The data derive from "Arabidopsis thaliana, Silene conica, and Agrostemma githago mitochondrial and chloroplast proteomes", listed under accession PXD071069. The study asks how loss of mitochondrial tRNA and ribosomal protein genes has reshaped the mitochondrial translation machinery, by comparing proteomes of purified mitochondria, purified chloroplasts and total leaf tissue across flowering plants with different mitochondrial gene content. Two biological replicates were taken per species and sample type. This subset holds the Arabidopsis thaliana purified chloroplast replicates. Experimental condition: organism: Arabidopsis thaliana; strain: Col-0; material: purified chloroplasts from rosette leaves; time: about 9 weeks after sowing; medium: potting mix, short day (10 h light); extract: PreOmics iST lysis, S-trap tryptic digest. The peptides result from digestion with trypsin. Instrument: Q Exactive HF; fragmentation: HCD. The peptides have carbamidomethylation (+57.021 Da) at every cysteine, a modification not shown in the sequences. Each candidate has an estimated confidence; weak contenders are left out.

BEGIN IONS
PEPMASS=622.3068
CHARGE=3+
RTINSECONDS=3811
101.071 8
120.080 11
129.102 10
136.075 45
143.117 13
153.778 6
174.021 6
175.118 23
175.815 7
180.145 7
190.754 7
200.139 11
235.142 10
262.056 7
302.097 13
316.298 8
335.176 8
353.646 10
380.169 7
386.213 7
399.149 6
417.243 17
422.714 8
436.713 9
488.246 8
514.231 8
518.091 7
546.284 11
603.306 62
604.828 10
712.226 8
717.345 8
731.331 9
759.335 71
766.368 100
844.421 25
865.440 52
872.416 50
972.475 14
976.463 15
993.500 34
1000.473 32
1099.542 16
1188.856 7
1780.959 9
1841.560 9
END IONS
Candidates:
1) DRNQSTGIQVYGEIER: almost certain
Mods: none
Error: -4.8 ppm
Intensity explained: 73%
Bond coverage: 9 of 15
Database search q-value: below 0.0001
Neutral mass: 1863.899 Da
Order taken from the database: D1-Q4, S5-G7, I14-E15
Annotation: 101.071 [Q immonium], 136.075 [Y immonium], 175.118 [y1+], 380.169 [b7++], 417.243 [y3+], 436.713 [b8++], 488.246 [y8-H2O++], 514.231 [b4+], 546.284 [y4+], 603.306 [y5+], 759.335 [b7+], 766.368 [y6+], 844.421 [a8+], 865.440 [y7+], 872.416 [b8+], 972.475 [a9+], 976.463 [y8-NH3+], 993.500 [y8+], 1000.473 [b9+], 1099.542 [b10+]